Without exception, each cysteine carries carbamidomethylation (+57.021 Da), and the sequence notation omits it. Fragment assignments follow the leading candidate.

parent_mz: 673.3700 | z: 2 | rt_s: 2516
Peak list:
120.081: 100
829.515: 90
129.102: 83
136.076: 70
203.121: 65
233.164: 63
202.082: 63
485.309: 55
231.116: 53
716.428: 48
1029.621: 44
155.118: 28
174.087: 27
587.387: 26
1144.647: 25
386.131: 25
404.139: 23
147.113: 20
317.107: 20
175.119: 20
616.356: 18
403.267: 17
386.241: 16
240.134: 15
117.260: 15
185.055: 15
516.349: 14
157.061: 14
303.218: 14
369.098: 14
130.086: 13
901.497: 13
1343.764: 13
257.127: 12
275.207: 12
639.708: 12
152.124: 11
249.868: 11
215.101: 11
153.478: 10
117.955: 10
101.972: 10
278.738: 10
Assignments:
129.102 → y1-H2O
130.086 → y1-NH3
147.113 → y1
174.087 → a2
185.055 → b2-NH3
202.082 → b2
275.207 → y2
317.107 → b3
386.131 → b4-H2O
386.241 → y3-NH3
403.267 → y3
404.139 → b4
516.349 → y4
587.387 → y5
716.428 → y6
829.515 → y7
1029.621 → y9
1144.647 → y10
Candidate: NSDSILEAIQKK
Match probability: 0.99
Alternatives: -
Monoisotopic mass: 1344.7249 Da
Precursor error: +0.4 ppm
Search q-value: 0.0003
Source protein: NADH dehydrogenase [ubiquinone] flavoprotein 2, mitochondrial (NDUFV2, P19404)
Protein positions: 144-155
Species: Homo sapiens
Precursor neutral mass: 1344.725 Da

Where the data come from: The sample material stems from Homo sapiens. Experimental condition: run type: fraction series; material: kidney cortex biopsy, pooled; fraction: gel slice 18. enzyme=trypsin. MS used: Q Exactive HF.